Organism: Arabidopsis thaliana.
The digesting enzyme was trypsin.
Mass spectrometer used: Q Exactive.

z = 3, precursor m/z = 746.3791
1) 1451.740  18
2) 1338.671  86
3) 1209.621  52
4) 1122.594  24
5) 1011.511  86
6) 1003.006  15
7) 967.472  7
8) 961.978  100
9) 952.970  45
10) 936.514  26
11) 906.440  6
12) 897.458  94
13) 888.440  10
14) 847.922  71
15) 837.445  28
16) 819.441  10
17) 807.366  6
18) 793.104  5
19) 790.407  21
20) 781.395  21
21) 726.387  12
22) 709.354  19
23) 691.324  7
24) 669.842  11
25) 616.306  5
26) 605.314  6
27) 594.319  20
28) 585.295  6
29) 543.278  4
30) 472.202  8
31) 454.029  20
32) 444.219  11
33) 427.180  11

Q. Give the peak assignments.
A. b4-NH3 at 427.180; internal EVDQ at 472.202; b5 at 543.278; y5 at 594.319; y10 2+ at 605.314; y11 2+ at 669.842; y6 at 709.354; y12 2+ at 726.387; y13-H2O 2+ at 781.395; y13 2+ at 790.407; y7-H2O at 819.441; y7 at 837.445; y14 2+ at 847.922; y15-H2O 2+ at 888.440; y15 2+ at 897.458; y8 at 936.514; y16-H2O 2+ at 952.970; y16 2+ at 961.978; y17-NH3 2+ at 1003.006; y17 2+ at 1011.511; y9 at 1122.594; y10 at 1209.621; y11 at 1338.671; y12 at 1451.740

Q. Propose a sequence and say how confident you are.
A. TNVEVDQIESWVKDFKDGK, probability 90%

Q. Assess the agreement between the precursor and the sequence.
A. +6.4 ppm, based on a calculated m/z of 746.3743.

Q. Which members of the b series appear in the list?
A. b5.